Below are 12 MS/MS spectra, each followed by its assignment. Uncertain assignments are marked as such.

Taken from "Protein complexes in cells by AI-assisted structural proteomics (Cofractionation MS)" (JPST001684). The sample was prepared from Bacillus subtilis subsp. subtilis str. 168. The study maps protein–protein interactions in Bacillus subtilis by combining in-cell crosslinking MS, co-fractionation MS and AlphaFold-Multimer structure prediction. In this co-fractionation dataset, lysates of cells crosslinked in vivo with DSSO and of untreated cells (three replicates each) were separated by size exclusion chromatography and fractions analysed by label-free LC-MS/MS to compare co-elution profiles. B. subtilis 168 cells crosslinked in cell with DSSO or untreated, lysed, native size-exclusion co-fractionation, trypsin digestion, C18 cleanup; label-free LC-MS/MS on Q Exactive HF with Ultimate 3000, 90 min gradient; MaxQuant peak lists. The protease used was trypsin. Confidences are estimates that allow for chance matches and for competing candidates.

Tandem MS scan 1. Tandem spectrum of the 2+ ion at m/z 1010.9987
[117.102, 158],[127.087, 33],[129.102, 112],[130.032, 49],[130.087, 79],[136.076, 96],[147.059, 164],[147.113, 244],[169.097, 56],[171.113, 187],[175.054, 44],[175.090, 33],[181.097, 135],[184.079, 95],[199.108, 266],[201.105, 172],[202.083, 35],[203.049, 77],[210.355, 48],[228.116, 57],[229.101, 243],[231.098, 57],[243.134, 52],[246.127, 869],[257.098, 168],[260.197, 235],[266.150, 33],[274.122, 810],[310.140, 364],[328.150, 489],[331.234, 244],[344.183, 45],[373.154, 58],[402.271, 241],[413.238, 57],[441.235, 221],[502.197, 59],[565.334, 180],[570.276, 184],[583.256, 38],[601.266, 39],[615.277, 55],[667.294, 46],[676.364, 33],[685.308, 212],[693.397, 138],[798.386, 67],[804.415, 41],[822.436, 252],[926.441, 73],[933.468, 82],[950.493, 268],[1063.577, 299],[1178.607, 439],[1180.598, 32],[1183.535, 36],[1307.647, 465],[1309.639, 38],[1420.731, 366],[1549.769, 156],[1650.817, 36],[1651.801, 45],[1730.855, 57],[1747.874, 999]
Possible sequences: {"VC[+71.0371]PTELEDLQEQYAALK": "90%"}
Protein match: Alkyl hydroperoxide reductase C (ahpC, P80239)
Taxon: Bacillus subtilis
Matched peaks: y1-H2O 129.102, y1-NH3 130.087, Imm-Y 136.076, y1 147.113, internal PT-CO 171.113, internal PT-H2O 181.097, internal PT 199.108, internal TE 231.098, internal EL 243.134, a2 246.127, y2 260.197, b2 274.122, internal PTE-H2O 310.140, internal PTE 328.150, y3 331.234, internal TEL 344.183, internal C[+71.0371]PT 373.154, y4 402.271, internal PTEL 441.235, internal C[+71.0371]PTE 502.197, y5 565.334, internal PTELE 570.276, b5-H2O 583.256, b5 601.266, y6-NH3 676.364, internal PTELED 685.308, y6 693.397, y7 822.436, y8-NH3 933.468, y8 950.493, y9 1063.577, y10 1178.607, y11 1307.647, y12 1420.731, y13 1549.769, y14 1650.817, y15-NH3 1730.855, y15 1747.874

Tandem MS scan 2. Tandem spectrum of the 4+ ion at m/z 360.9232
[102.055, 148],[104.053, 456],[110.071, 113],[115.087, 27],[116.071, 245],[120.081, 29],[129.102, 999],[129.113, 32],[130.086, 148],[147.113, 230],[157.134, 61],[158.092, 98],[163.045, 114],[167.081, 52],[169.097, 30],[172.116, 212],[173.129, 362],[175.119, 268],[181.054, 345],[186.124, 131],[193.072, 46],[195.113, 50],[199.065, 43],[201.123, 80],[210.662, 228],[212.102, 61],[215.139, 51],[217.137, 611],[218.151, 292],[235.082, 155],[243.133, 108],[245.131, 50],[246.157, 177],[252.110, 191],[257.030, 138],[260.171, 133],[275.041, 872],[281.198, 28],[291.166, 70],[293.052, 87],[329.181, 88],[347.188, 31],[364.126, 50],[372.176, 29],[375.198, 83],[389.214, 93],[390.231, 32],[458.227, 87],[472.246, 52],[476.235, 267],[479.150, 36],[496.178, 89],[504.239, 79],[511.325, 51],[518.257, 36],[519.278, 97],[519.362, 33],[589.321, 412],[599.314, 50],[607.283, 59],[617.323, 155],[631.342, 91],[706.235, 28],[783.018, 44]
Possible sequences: {"NHEDE[Methyl]GKLEEAR": "50%", "NHEDEGKLEE[Methyl]AR": "25%", "NHEDEGKLE[Methyl]EAR": "10%", "another sequence or form": "15%"}
Too few site-determining ions to place the modification firmly.
Protein match: Serine hydroxymethyltransferase (glyA, P39148)
Taxon: Bacillus subtilis
Matched peaks under the best match: Imm-E 102.055, Imm-H 110.071, Imm-R 129.113, y1-NH3 158.092, y1 175.119, b2-NH3 235.082, y2 246.157, b2 252.110, b3-NH3 364.126, y3 375.198, b4-NH3 479.150, b4 496.178, y4 504.239, y5-H2O 599.314, y5 617.323

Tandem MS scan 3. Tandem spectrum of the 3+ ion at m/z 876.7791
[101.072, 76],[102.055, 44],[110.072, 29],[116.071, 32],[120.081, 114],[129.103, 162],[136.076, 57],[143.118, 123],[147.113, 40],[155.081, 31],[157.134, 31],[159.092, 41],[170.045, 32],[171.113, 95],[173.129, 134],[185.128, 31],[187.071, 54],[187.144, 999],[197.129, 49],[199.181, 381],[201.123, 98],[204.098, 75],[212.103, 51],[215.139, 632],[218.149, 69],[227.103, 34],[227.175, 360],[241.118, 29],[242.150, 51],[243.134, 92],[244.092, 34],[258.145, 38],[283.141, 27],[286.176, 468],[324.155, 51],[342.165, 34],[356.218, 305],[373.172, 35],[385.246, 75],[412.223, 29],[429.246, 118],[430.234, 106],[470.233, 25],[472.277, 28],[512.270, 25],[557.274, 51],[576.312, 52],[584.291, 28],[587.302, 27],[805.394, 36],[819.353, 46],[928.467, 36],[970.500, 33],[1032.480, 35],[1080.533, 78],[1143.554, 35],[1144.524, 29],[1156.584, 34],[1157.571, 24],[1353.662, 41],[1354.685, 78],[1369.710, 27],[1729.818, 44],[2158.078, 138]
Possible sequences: {"TIAVSDPE[Methyl]TIELAIQTLKEENDNA": "30%", "another sequence or form": "70%"}
Matched peaks: Imm-Q 101.072, Imm-E 102.055, internal AV-CO 143.118, internal IA-CO 157.134, internal AV 171.113, internal IA 185.128, y2-NH3 187.071, a2 187.144, b2-H2O 197.129, y2 204.098, b2 215.139, internal PE[Methyl] 241.118, internal IQ 242.150, internal IE 243.134, internal EN 244.092, internal KE 258.145, b3 286.176, internal PE[Methyl]T-H2O 324.155, internal PE[Methyl]T 342.165, internal IEL 356.218, internal AVSD 373.172, b4 385.246, b5 472.277, internal PE[Methyl]TIE 584.291, b6 587.302, y7 819.353, b9 928.467, y10-NH3 1144.524

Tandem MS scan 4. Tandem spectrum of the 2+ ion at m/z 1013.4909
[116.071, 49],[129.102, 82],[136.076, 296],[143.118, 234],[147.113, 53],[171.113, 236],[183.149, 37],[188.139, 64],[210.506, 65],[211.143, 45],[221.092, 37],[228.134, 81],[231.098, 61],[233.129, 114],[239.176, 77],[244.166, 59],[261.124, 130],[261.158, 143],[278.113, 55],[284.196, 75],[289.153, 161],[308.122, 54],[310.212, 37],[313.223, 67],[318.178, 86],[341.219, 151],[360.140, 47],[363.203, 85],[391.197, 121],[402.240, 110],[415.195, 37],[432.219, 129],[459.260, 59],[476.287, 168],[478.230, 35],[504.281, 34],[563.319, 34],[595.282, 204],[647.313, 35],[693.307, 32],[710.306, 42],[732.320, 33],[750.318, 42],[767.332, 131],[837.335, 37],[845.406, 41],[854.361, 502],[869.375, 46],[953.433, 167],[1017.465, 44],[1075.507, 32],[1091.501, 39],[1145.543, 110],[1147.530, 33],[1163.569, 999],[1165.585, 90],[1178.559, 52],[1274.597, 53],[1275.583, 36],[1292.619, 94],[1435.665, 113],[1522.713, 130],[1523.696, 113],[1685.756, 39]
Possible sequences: {"GILGYSE[Methyl]EPLVSGDYNGNK": "90%"}
Modified residues: methylation on E7
Calculated monoisotopic mass: 2024.9691 Da
Protein match: Glyceraldehyde-3-phosphate dehydrogenase 1 (gapA, P09124)
Taxon: Bacillus subtilis
Matched peaks: y1-H2O 129.102, Imm-Y 136.076, a2 143.118, y1 147.113, b2 171.113, internal PL-CO 183.149, internal PL 211.143, internal GY 221.092, internal SE[Methyl] 231.098, y2 261.158, internal YN 278.113, b3 284.196, internal GYS 308.122, internal PLV 310.212, a4 313.223, y3 318.178, b4 341.219, internal SE[Methyl]E 360.140, y4-NH3 415.195, y4 432.219, a5 476.287, b5 504.281, y5 595.282, y6 710.306, y7 767.332, y8-NH3 837.335, b8-H2O 845.406, y8 854.361, y9 953.433, y11-H2O 1145.543, y11 1163.569, y12-H2O 1274.597, y12-NH3 1275.583, y12 1292.619, y13 1435.665, y14 1522.713, y15 1685.756

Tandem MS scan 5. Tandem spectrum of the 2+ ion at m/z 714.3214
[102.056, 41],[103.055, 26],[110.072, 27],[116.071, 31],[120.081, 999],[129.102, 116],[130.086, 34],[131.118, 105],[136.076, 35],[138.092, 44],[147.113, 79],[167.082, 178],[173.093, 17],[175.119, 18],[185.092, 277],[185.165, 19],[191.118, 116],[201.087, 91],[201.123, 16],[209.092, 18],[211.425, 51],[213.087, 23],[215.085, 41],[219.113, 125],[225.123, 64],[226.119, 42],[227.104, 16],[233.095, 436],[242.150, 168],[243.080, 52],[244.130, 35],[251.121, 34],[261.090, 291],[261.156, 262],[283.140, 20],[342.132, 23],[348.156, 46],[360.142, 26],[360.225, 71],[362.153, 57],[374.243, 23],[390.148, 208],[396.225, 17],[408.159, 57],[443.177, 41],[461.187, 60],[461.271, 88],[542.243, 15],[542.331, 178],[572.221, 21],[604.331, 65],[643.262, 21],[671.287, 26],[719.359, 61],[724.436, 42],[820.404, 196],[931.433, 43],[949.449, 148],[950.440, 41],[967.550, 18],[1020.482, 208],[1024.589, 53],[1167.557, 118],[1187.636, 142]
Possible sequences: {"EMFAETDE[Methyl]TVNK": "90%"}
Modified residues: methylation on E8
Calculated monoisotopic mass: 1426.6286 Da
Protein match: Triosephosphate isomerase (tpiA, P27876)
Taxon: Bacillus subtilis
Matched peaks: a1 102.056, Imm-F 120.081, y1-H2O 129.102, y1-NH3 130.086, y1 147.113, internal AE-CO 173.093, internal FA-CO 191.118, internal AE 201.087, internal TV 201.123, internal FA 219.113, a2 233.095, b2-H2O 243.080, y2-NH3 244.130, b2 261.090, y2 261.156, internal TDE[Methyl]-H2O 342.132, internal FAE 348.156, internal TDE[Methyl] 360.142, y3 360.225, b3-H2O 390.148, b3 408.159, b4-H2O 461.187, y4 461.271, y5 604.331, y6 719.359, y7 820.404, y8-H2O 931.433, y8 949.449, y9 1020.482, y10 1167.557

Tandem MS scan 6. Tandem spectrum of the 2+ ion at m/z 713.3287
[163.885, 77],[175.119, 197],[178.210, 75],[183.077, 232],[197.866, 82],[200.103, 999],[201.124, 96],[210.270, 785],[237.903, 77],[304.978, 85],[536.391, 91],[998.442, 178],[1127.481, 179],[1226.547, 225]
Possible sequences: {"AQVEE[Methyl]TTSEFDR": "15%", "AQVEETTSE[Methyl]FDR": "15%", "AQVEETTSEFD[Methyl]R": "5%", "another sequence or form": "65%"}
Too few site-determining ions to place the modification firmly.
Matched peaks under the best match: y1 175.119, b2-NH3 183.077, b2 200.103, y8 998.442, y9 1127.481, y10 1226.547

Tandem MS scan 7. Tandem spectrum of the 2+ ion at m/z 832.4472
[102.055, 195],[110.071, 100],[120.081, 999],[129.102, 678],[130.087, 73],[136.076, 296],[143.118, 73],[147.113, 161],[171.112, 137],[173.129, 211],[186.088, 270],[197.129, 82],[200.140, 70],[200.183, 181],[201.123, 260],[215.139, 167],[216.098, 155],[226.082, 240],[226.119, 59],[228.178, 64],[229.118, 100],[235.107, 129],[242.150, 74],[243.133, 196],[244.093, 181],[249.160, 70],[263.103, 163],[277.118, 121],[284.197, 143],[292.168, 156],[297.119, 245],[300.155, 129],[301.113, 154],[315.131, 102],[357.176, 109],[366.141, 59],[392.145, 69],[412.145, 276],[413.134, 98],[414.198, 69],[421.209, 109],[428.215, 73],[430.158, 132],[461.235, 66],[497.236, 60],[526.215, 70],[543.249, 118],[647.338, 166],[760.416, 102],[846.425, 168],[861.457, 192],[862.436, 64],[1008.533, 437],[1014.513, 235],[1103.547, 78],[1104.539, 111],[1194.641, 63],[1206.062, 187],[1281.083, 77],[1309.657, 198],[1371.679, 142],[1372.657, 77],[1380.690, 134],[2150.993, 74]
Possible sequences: {"IGIADSVFTISVNGE[Methyl]K": "85%", "another sequence or form": "15%"}
Modified residues: methylation on E15
Calculated monoisotopic mass: 1662.8829 Da
Protein match: Acetate kinase (ackA, P37877)
Taxon: Bacillus subtilis
Matched peaks: Imm-F 120.081, y1-H2O 129.102, y1-NH3 130.087, a2 143.118, y1 147.113, b2 171.112, internal GIA 242.150, b3 284.197, internal NGE[Methyl]-H2O 297.119, internal IAD 300.155, internal NGE[Methyl] 315.131, internal GIAD 357.176, internal VNGE[Methyl] 414.198, y4 461.235, y6 647.338, y7 760.416, y8 861.457, y9 1008.533, y11 1194.641, y12 1309.657, y13 1380.690

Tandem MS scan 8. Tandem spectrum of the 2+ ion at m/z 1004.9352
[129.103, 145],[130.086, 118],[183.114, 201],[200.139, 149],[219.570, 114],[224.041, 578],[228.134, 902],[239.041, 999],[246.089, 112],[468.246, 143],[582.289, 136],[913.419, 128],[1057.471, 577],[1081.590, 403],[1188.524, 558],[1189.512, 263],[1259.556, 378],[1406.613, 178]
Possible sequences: {"LNMDEFAMGSSTE[Methyl]NSAYK": "40%", "another sequence or form": "60%"}
Matched peaks: y1-H2O 129.103, y1-NH3 130.086, a2 200.139, b2 228.134, internal NM 246.089, y4 468.246, y5 582.289, y8 913.419, y10 1057.471, y11 1188.524, y12 1259.556, y13 1406.613

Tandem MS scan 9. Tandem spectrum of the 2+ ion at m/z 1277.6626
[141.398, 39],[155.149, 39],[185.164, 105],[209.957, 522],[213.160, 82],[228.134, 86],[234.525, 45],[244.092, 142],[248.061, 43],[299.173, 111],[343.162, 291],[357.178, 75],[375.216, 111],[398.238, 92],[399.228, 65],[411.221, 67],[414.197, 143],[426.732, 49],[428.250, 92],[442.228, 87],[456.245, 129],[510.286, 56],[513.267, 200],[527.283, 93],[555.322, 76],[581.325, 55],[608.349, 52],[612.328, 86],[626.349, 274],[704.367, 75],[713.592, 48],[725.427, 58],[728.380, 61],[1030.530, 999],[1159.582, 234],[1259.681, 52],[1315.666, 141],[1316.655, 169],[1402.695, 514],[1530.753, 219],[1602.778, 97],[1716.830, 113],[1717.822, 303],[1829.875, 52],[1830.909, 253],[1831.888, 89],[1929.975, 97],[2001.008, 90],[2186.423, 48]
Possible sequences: {"VLDGAVAVLDAQSGVEPQTE[Methyl]TVWR": "50%", "VLDGAVAVLDAQSGVEPQTETVWR[Methyl]": "40%"}
Too few site-determining ions to place the modification firmly.
Protein match: Elongation factor G (fusA, P80868)
Taxon: Bacillus subtilis
Matched peaks under the best match: a2 185.164, b2 213.160, internal GAV 228.134, internal DGA 244.092, internal GAVA 299.173, internal DGAV 343.162, internal LDGA 357.178, a5 428.250, b5 456.245, b6 555.322, b7-H2O 608.349, b7 626.349, y5 704.367, b8 725.427, y8 1030.530, y9 1159.582, y11 1315.666, y12 1402.695, y13 1530.753, y15 1716.830, y16 1829.875

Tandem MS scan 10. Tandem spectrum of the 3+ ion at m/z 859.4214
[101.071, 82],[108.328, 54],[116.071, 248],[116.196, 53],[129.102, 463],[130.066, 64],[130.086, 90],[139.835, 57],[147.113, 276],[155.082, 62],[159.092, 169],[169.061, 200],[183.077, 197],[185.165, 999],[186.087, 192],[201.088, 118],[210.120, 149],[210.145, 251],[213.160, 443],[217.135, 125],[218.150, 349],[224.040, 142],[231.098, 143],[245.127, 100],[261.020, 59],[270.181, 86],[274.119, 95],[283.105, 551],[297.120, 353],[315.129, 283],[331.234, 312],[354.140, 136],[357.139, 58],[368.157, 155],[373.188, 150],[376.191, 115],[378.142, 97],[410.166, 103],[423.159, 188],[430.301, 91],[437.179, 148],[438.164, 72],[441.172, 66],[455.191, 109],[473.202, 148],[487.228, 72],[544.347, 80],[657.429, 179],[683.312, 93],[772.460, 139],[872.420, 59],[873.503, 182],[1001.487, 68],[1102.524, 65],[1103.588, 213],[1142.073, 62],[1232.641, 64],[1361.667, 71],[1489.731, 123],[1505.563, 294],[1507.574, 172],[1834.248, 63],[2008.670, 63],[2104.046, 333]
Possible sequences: {"E[Methyl]GNASPFQNKQEETETDLNVLAK": "85%", "another sequence or form": "15%"}
Modified residues: methylation on E1
Calculated monoisotopic mass: 2575.2402 Da
Protein match: Uncharacterized protein YjoA (yjoA, O34334)
Taxon: Bacillus subtilis
Matched peaks: Imm-Q 101.071, a1 116.071, y1-H2O 129.102, y1-NH3 130.086, y1 147.113, b2-H2O 183.077, b2 201.088, y2 218.150, b3-H2O 297.120, b3 315.129, y3 331.234, b4-H2O 368.157, internal PFQ 373.188, y4 430.301, b5-H2O 455.191, b5 473.202, internal PFQN 487.228, y5 544.347, y6 657.429, y7 772.460, y8 873.503, y10 1103.588, y11 1232.641, y12 1361.667, y13 1489.731, y18 2104.046

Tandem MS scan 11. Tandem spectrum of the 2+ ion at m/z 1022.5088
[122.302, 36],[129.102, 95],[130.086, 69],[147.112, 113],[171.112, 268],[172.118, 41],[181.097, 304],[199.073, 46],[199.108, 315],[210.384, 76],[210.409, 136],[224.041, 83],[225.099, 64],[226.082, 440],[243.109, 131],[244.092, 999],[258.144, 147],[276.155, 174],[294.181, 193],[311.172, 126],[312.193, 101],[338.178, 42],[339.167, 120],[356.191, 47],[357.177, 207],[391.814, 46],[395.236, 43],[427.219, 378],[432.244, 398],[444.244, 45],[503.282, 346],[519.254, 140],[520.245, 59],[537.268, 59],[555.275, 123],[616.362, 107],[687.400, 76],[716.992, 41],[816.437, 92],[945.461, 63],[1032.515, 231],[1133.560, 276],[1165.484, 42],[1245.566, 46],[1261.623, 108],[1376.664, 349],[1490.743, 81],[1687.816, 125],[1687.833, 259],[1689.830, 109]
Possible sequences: {"Q[Deamidated]NLPTIDQTSEEALAGVEK": "65%", "QN[Deamidated]LPTIDQTSEEALAGVEK": "25%"}
Too few site-determining ions to place the modification firmly.
Protein match: Transketolase (tkt, P45694)
Taxon: Bacillus subtilis
Matched peaks under the best match: y1-H2O 129.102, y1-NH3 130.086, y1 147.112, internal PT-CO 171.112, internal PT-H2O 181.097, internal PT 199.108, b2-H2O 226.082, b2 244.092, y2-H2O 258.144, y2 276.155, internal LPT-H2O 294.181, internal LPT 312.193, b3-H2O 339.167, b3 357.177, internal PTID 427.219, y4 432.244, y5 503.282, b5-H2O 537.268, b5 555.275, y6 616.362, y7 687.400, y8 816.437, y10 1032.515, y11 1133.560, y12 1261.623, y13 1376.664, y16 1687.833

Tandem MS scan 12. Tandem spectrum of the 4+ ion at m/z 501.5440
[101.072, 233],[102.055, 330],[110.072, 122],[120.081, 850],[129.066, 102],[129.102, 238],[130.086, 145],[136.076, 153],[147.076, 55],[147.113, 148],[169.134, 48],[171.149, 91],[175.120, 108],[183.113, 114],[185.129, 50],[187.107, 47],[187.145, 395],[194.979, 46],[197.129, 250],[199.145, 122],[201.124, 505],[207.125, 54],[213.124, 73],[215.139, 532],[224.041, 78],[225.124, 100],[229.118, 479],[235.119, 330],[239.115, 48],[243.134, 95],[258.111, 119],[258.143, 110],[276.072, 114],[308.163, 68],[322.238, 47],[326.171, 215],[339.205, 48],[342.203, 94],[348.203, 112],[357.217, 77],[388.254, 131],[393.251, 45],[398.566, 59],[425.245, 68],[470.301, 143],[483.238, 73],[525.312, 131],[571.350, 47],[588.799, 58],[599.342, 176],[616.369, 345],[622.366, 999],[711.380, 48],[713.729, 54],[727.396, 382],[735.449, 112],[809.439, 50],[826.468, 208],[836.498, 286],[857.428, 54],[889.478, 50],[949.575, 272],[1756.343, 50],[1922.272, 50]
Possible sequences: no confident match